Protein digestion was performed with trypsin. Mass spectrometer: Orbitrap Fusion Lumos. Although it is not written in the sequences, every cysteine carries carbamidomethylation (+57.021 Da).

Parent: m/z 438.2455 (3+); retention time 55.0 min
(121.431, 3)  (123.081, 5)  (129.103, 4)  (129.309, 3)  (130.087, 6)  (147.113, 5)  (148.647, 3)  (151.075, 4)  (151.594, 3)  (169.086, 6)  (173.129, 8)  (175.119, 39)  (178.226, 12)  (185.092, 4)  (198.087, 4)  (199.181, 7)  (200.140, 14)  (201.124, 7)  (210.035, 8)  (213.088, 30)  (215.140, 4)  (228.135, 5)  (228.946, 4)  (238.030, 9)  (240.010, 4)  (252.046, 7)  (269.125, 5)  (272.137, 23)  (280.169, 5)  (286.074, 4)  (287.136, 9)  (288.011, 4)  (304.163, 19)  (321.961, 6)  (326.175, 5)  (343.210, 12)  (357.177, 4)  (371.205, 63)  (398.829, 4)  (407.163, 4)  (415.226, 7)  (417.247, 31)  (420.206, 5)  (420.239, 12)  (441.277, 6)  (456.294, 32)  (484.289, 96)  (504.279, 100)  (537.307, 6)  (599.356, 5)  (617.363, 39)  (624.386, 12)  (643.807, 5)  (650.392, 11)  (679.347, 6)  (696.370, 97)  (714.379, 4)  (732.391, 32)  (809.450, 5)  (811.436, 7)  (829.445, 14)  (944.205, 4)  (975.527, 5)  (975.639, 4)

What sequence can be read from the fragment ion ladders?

For the precursor at m/z 438.2455 in charge state 3+, the neutral mass is 1311.715 Da.

y series read C-terminus first; origin at water plus a proton (19.018):
y1 175.119: +156.101 = R
y2 304.163: +129.044 = E
y3 417.247: +113.084 = L/I
y4 504.279: +87.032 = S
y5 617.363: +113.084 = L/I
y6 732.391: +115.028 = D
y7 829.445: +97.054 = P
The gap from the last y ion to the whole peptide (MH+) is 483.28, which corresponds to a gap (residues unknown)

The b-ion series, read from the N-terminus, with a start of 1.007 (one proton):
b2 272.137: +271.130 = a gap consistent with D + R
b3 371.205: +99.068 = V
b4 484.289: +113.084 = L/I
b6 696.370: +212.081 = a gap consistent with D + P
b7 809.450: +113.080 = L/I

These steps get as far as <271.130>VLPDLSLER, leaving the gaps open. L is written for L/I.

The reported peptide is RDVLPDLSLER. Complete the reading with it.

271.130: RD, 271.128 by calculation
The peptide's calculated mass is 1311.715 Da.

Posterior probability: 99%
Fragment matches: internal-LS-CO (173.129); y1 (175.119); internal-PD-CO (185.092); internal-LS (201.124); internal-PD (213.088); b2 (272.137); y2-NH3 (287.136); y2 (304.163); internal-LPD (326.175); a3 (343.210); b3 (371.205); y7++ (415.226); y3 (417.247); a4 (456.294); b4 (484.289); y4 (504.279); y5-H2O (599.356); y5 (617.363); b6-NH3 (679.347); b6 (696.370); y6-H2O (714.379); y6 (732.391); b7 (809.450); y7-H2O (811.436); y7 (829.445)